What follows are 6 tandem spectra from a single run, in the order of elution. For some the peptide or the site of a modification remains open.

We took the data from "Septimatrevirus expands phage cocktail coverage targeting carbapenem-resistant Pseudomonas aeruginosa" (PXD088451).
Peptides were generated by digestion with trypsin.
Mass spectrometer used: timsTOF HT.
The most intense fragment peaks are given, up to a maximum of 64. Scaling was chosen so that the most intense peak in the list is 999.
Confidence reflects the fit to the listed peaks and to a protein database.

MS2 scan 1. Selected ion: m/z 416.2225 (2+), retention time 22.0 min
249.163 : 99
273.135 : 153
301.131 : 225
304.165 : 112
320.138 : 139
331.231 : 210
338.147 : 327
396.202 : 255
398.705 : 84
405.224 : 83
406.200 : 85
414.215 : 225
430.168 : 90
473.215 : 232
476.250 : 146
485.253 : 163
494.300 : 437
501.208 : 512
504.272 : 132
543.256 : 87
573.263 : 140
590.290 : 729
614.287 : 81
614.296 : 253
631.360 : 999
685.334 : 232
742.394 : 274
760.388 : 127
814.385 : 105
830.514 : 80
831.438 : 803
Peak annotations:
int(HY-CO): 273.135
int(HY): 301.131
b3-H2O: 320.138
y3: 331.231
b3: 338.147
int(HYL): 414.215
a4: 473.215
int(HYLA): 485.253
y4: 494.300
b4: 501.208
int(EHYL): 543.256
b5: 614.296
y5: 631.360
b6: 685.334
y6-H2O: 742.394
prec: 831.438
Sequence: AEHYLAK - fairly high, 95%
Mass error: +2.2 ppm
Intensity explained: 69%
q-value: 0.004
Residues the ladder does not order: A1-E2

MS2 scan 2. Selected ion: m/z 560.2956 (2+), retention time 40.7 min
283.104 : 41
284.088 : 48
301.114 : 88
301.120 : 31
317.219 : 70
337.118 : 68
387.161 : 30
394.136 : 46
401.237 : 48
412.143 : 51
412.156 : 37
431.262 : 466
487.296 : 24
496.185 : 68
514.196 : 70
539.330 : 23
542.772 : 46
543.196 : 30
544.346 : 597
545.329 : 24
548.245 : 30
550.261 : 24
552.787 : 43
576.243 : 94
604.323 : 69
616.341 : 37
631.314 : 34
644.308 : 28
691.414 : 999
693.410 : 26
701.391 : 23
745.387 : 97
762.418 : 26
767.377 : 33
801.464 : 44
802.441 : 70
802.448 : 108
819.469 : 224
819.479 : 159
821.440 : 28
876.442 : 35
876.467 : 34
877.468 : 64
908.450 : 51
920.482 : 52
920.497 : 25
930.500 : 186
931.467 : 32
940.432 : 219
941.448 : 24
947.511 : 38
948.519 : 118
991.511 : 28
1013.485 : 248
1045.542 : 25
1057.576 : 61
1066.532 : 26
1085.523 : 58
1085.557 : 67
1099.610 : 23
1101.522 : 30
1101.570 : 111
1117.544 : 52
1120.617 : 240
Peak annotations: no ion series assigned
Sequence: unidentified

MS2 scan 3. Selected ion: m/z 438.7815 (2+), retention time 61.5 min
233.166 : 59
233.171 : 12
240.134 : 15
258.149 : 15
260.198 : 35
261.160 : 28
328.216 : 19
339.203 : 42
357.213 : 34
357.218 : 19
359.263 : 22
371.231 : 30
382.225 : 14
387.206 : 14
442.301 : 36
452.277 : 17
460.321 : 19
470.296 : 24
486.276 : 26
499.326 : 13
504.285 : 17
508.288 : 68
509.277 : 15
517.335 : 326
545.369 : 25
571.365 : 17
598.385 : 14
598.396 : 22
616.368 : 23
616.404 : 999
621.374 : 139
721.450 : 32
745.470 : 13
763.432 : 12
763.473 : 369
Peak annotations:
a2: 233.166
y2: 260.198
b2: 261.160
int(VGTV): 357.213
y3: 359.263
int(GTVI): 371.231
y4-H2O: 442.301
y5-H2O: 499.326
y5: 517.335
y6-H2O: 598.396
y6: 616.404
y7: 763.473
Sequence: LFVGTVIK - high, 98%
Mass error: +0.5 ppm
Intensity explained: 76%
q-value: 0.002
Residues the ladder does not order: G4-T5, I7-K8

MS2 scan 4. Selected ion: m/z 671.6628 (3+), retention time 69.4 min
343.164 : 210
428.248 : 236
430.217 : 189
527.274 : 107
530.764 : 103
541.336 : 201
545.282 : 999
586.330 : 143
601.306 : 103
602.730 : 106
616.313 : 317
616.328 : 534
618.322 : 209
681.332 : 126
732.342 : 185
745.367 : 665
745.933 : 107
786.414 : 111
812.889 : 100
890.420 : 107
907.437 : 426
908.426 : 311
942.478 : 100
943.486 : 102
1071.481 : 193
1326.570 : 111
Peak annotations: no ion series assigned
Sequence: unassigned

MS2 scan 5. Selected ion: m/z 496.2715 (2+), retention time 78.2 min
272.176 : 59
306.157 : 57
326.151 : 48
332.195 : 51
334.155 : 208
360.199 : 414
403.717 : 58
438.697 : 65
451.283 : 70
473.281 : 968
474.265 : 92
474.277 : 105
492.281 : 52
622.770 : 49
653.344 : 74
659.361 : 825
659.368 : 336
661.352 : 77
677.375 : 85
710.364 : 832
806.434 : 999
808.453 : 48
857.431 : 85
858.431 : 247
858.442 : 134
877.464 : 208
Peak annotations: no ion series assigned
Sequence: none found

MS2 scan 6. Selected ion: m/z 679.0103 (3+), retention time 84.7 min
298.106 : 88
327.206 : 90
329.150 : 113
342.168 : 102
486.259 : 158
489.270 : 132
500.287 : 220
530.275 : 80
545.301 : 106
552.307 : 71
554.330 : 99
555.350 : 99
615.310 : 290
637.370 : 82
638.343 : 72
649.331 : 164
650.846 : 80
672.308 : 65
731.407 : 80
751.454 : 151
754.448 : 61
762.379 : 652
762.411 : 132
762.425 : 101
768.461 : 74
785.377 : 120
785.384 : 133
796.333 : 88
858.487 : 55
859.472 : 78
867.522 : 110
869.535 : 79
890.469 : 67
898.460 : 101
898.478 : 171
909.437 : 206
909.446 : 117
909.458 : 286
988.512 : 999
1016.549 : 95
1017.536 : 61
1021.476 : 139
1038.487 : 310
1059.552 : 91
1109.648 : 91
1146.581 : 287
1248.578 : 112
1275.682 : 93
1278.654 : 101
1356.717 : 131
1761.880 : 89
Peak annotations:
b4: 327.206
int(LVEF): 489.270
y4: 500.287
y5: 615.310
y6: 762.379
b9: 785.377
b10: 898.460
y7: 909.446
y8-NH3: 1021.476
y8: 1038.487
Sequence: AIAAQDASGLVEFFDQQPK - fairly high, 90%
Mass error: +1.6 ppm
Intensity explained: 29%
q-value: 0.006
Residues the ladder does not order: A1-A4, Q5-G9, Q16-K19
Likely also present: IVSAPELSGVQMK (2+, m/z 679.87): y6 649.331, y9 988.512, y10 1059.552, y11 1146.581